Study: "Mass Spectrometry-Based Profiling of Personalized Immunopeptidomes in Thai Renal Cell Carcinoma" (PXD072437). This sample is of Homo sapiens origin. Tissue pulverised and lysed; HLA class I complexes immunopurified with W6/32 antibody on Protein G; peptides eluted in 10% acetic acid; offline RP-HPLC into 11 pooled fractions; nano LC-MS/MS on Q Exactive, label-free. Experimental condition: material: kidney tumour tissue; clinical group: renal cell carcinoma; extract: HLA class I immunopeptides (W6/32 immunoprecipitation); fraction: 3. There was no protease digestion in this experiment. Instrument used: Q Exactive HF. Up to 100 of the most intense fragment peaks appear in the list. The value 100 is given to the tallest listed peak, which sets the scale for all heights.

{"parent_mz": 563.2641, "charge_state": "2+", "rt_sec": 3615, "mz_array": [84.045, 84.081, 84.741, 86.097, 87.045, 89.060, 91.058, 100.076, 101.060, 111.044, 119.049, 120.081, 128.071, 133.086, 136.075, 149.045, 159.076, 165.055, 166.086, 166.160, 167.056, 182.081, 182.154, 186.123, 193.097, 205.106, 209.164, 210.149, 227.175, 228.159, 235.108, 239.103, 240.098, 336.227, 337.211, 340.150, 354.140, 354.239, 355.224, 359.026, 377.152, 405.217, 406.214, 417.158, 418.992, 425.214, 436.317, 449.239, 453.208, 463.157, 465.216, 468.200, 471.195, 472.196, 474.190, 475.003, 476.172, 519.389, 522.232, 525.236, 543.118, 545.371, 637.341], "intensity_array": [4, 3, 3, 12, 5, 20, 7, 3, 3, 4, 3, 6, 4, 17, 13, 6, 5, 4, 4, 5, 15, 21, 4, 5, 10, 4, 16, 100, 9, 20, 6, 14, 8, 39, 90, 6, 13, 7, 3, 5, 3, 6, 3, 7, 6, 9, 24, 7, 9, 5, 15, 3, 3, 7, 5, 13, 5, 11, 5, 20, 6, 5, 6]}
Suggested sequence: (-17.03)-QQNVSFVTGY
Assignment confidence: probable
Elemental formula: C51H72N12O17; Theoretical neutral mass: 1124.5138 Da; Precursor mass error: -0.2 ppm; Share of listed intensity explained: 15%; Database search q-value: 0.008; Protein: Solute carrier family 15 member 4 (SLC15A4, Q8N697); Protein's organism: Homo sapiens; Order not fixed by the main ion series: Q1-Q2, S5-V7
Peaks accounted for: 84.045 a1; 120.081 immonium F; 136.075 immonium Y; 182.081 y1; 239.103 y2; 240.098 b2; 340.150 y3; 354.140 b3; 425.214 a4; 453.208 b4; 522.232 b5-H2O